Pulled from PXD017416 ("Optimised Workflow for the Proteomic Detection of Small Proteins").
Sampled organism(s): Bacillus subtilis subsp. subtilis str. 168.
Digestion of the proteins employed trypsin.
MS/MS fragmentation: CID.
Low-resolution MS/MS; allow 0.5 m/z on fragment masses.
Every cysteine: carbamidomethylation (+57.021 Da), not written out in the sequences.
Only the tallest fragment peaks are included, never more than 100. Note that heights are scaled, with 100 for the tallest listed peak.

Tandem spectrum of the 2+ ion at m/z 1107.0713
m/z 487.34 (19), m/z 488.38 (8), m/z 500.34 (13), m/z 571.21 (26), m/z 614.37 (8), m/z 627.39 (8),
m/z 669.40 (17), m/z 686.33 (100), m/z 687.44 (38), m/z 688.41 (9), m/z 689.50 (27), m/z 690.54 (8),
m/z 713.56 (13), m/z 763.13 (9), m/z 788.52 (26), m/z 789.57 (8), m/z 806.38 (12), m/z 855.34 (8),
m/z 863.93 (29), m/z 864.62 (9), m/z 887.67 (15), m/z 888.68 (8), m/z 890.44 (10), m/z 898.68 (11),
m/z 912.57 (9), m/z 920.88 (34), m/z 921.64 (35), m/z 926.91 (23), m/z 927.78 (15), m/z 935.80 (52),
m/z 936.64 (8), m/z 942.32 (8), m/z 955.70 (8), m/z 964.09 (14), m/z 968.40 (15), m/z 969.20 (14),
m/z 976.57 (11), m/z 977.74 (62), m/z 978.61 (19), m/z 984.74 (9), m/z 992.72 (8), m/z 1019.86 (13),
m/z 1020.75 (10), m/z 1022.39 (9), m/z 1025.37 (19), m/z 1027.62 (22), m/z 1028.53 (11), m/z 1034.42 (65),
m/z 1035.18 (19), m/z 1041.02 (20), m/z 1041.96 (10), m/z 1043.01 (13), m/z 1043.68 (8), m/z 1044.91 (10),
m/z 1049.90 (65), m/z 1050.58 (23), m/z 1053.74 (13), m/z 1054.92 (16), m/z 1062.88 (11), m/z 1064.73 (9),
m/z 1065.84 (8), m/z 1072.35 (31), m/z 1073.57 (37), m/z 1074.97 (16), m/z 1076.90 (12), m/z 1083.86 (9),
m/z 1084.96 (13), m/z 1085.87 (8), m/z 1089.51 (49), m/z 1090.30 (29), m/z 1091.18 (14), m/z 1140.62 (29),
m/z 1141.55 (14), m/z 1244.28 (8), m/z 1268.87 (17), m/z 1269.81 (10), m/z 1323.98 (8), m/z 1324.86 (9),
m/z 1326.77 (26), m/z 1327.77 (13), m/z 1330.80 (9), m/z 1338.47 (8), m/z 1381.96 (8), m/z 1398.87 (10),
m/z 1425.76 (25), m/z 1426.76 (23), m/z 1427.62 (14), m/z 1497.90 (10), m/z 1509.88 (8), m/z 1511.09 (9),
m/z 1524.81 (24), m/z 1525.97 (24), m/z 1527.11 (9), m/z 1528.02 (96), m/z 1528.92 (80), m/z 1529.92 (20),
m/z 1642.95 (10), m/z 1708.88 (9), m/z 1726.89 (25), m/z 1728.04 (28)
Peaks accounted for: b6 (686.33), y13 (1528.02), y13 isotope (1528.92), y18^2+ (1049.90), b18^2+ (1034.42), b17^2+ (977.74), y16^2+ (935.80), b6 isotope (687.44), y9 (1073.57), b10 (1140.62), b15 isotope (1728.04), y6 (689.50), y7 (788.52), b11 (1326.77), b12 (1425.76), b15 (1726.89), b13 (1524.81), b13 isotope (1525.97), b12 isotope (1426.76), b9 (1027.62), y4 (487.34), b6-NH3 (669.40), y8 (887.67), b10 isotope (1141.55), b11 isotope (1327.77), b4 (500.34), b9 isotope (1028.53), b8 (890.44), y14 (1642.95), b15-H2O (1708.88), y13-H2O (1509.88), y8 isotope (888.68), y7 isotope (789.57), y11 (1323.98), y6 isotope (690.54), y4 isotope (488.38)
ID: DLDRAN[Deamidated]GFHLWVVSDNLLK
Posterior probability: 99%
PTMs: deamidation on N6; Calculated mass: 2212.1277 Da; Precursor mass error: +0.2 ppm; Share of listed intensity explained: 54%; Bond coverage: 14 of 18; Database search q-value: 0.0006; Taxon: Bacillus subtilis; Precursor neutral mass: 2212.128 Da; Residues the ladder does not order: L2-D3, G7-F8, S14-D15, N16-L17